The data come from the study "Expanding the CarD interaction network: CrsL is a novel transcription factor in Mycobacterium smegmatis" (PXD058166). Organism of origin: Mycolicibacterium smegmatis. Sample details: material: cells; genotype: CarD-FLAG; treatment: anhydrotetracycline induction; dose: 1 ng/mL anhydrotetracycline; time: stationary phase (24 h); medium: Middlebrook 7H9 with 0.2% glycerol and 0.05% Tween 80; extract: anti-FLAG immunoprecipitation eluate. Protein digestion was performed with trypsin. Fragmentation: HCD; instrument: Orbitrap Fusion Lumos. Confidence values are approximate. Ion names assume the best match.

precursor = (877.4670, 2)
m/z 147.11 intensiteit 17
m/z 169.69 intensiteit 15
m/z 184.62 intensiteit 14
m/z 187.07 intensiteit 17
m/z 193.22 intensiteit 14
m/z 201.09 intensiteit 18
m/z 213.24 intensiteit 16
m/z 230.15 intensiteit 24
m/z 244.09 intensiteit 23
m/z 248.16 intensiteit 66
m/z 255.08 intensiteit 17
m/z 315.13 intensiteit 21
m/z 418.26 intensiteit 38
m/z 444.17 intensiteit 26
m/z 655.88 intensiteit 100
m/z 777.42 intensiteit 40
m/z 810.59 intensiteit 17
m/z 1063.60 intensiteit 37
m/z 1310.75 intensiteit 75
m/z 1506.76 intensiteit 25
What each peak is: 655.88 y13^2+, 1310.75 y13, 248.16 y2, 777.42 y16^2+, 418.26 y4, 444.17 b5, 1506.76 b16, 230.15 y2-H2O, 244.09 int(EGG), 315.13 b4, 201.09 b2, 187.07 int(EG), 147.11 y1
Peptide: AEGGEPAAGRPVLMGITK - 90%
Modifications: none; Elemental formula: C75H128N22O24S; Error: +0.1 ppm; Bonds covered: 6 of 17; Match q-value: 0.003; From protein: DNA-directed RNA polymerase subunit beta' (rpoC, A0QS66); Location: 1196-1213; Organism: Mycolicibacterium smegmatis; Precursor neutral mass: 1752.919 Da; Peptide ends: one end was not made by the enzyme